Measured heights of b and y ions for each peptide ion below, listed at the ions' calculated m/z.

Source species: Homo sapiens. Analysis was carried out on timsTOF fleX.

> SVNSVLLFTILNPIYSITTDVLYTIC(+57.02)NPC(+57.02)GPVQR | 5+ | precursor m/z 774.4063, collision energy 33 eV
mass=407.21; RelativeIntensity=10000; ion=y7 2+
mass=487.25; RelativeIntensity=5078; ion=b5
mass=499.30; RelativeIntensity=8613; ion=y4
mass=600.34; RelativeIntensity=5078; ion=b6
mass=600.78; RelativeIntensity=846; ion=y10 2+
mass=713.42; RelativeIntensity=4539; ion=b7
mass=716.35; RelativeIntensity=3000; ion=y6
mass=732.84; RelativeIntensity=5693; ion=y12 2+
mass=813.40; RelativeIntensity=5693; ion=y7
mass=860.49; RelativeIntensity=6694; ion=b8
mass=927.45; RelativeIntensity=2769; ion=y8
mass=961.54; RelativeIntensity=8540; ion=b9
mass=1087.48; RelativeIntensity=3616; ion=y9
mass=1179.07; RelativeIntensity=6079; ion=y20 2+
mass=1200.56; RelativeIntensity=1846; ion=y10

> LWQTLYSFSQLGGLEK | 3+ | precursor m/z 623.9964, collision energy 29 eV
mass=300.17; RelativeIntensity=4722; ion=b2
mass=389.24; RelativeIntensity=6211; ion=y3
mass=416.23; RelativeIntensity=5093; ion=y8 2+
mass=446.26; RelativeIntensity=4844; ion=y4
mass=489.77; RelativeIntensity=7764; ion=y9 2+
mass=503.28; RelativeIntensity=5527; ion=y5
mass=529.28; RelativeIntensity=6333; ion=b4
mass=533.28; RelativeIntensity=3975; ion=y10 2+
mass=614.81; RelativeIntensity=4907; ion=y11 2+
mass=616.37; RelativeIntensity=10000; ion=y6
mass=642.36; RelativeIntensity=3604; ion=b5
mass=744.43; RelativeIntensity=2732; ion=y7
mass=805.42; RelativeIntensity=3354; ion=b6
mass=831.46; RelativeIntensity=7642; ion=y8
mass=878.95; RelativeIntensity=4968; ion=y15 2+
mass=978.53; RelativeIntensity=3850; ion=y9
mass=1065.56; RelativeIntensity=5776; ion=y10
mass=1228.62; RelativeIntensity=621; ion=y11

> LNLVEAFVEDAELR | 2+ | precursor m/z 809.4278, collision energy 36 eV
mass=228.13; RelativeIntensity=6147; ion=b2
mass=288.20; RelativeIntensity=7407; ion=y2
mass=341.22; RelativeIntensity=10000; ion=b3
mass=440.29; RelativeIntensity=3408; ion=b4
mass=488.28; RelativeIntensity=5405; ion=y4
mass=569.33; RelativeIntensity=3555; ion=b5
mass=603.31; RelativeIntensity=5630; ion=y5
mass=640.37; RelativeIntensity=6963; ion=b6
mass=732.35; RelativeIntensity=6890; ion=y6
mass=787.43; RelativeIntensity=3333; ion=b7
mass=831.42; RelativeIntensity=9185; ion=y7
mass=886.50; RelativeIntensity=7036; ion=b8
mass=978.49; RelativeIntensity=8887; ion=y8
mass=1015.55; RelativeIntensity=3333; ion=b9
mass=1049.53; RelativeIntensity=7407; ion=y9
mass=1178.57; RelativeIntensity=7632; ion=y10
mass=1277.64; RelativeIntensity=6743; ion=y11

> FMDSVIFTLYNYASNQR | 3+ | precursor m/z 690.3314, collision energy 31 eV
mass=369.68; RelativeIntensity=5444; ion=y6 2+
mass=417.22; RelativeIntensity=9609; ion=y3
mass=504.25; RelativeIntensity=3611; ion=y4
mass=508.23; RelativeIntensity=1500; ion=y8 2+
mass=575.29; RelativeIntensity=6333; ion=y5
mass=580.24; RelativeIntensity=10000; ion=b5
mass=693.33; RelativeIntensity=3445; ion=b6
mass=738.35; RelativeIntensity=3723; ion=y6
mass=840.40; RelativeIntensity=3445; ion=b7
mass=852.40; RelativeIntensity=3223; ion=y7
mass=941.44; RelativeIntensity=3000; ion=b8
mass=1015.46; RelativeIntensity=5000; ion=y8
mass=1054.53; RelativeIntensity=3110; ion=b9
mass=1128.54; RelativeIntensity=1833; ion=y9
mass=1217.59; RelativeIntensity=4556; ion=b10
mass=1229.59; RelativeIntensity=1777; ion=y10

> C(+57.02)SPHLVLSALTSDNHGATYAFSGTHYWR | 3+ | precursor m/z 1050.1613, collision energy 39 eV
mass=524.26; RelativeIntensity=10000; ion=y3
mass=595.27; RelativeIntensity=5273; ion=b5
mass=661.32; RelativeIntensity=5825; ion=y4
mass=694.33; RelativeIntensity=4944; ion=b6
mass=807.42; RelativeIntensity=3735; ion=b7
mass=985.43; RelativeIntensity=4944; ion=y17 2+
mass=1048.50; RelativeIntensity=3516; ion=b20 2+
mass=1053.49; RelativeIntensity=4065; ion=y8
mass=1122.03; RelativeIntensity=6592; ion=b21 2+
mass=1124.53; RelativeIntensity=6704; ion=y9
mass=1244.58; RelativeIntensity=6484; ion=b24 2+
mass=1266.65; RelativeIntensity=8901; ion=b12
mass=1459.68; RelativeIntensity=4504; ion=y12
mass=1495.72; RelativeIntensity=5713; ion=b14